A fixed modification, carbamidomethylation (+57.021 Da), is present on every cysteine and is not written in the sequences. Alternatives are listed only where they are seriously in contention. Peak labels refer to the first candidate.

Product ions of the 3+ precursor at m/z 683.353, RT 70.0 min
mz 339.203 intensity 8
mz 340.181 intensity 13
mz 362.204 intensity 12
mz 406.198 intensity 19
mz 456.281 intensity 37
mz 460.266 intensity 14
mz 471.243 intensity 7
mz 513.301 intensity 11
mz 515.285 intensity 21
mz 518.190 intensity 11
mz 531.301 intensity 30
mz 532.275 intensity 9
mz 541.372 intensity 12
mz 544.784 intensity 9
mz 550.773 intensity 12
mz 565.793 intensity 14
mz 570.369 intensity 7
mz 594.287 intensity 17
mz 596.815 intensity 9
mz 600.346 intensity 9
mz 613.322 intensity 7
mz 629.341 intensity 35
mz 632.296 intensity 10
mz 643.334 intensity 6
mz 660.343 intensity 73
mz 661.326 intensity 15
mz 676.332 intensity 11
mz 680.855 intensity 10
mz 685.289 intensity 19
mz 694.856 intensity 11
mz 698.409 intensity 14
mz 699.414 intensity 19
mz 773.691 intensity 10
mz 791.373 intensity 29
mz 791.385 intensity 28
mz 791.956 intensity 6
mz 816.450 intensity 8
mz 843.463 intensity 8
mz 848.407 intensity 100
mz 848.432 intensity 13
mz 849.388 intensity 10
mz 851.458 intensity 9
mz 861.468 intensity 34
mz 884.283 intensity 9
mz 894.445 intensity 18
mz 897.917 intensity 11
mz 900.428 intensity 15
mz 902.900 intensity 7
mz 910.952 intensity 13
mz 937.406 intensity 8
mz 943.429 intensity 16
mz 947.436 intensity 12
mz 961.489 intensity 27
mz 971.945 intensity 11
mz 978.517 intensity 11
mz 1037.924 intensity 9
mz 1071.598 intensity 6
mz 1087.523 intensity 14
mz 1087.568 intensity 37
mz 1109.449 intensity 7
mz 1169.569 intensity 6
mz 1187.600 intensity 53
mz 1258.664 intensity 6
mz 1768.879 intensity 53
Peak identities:
m/z 460.266: y3
m/z 531.301: y4
m/z 660.343: y5
m/z 791.385: y6
m/z 848.407: y7
m/z 961.489: y8
m/z 1187.600: y10
m/z 594.287: y10++
m/z 910.952: y15++
m/z 456.281: b4
m/z 698.409: b6
m/z 861.468: b7
m/z 1087.568: b9
m/z 629.341: b11++
m/z 694.856: b12++
m/z 1169.569: y10-H2O
m/z 339.203: b3-H2O
m/z 340.181: b3-NH3
m/z 843.463: b7-H2O
m/z 406.198: internal LEY
m/z 471.243: internal EVLE
Call: KVEVLEYPELGMEAVWR
How sure: 0.99
Modifications: none; Chemical formula: C94H146N22O27S; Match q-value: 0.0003; From protein: fumarate hydratase (CHLRE_06g254400v5, A8HYA9); Protein's organism: Chlamydomonas reinhardtii; Precursor neutral mass: 2047.037 Da

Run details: Sample origin: Chlamydomonas reinhardtii. Sample details: material: purified mitochondria; extract: immunoprecipitation eluate. enzyme=trypsin. Instrument: Q Exactive.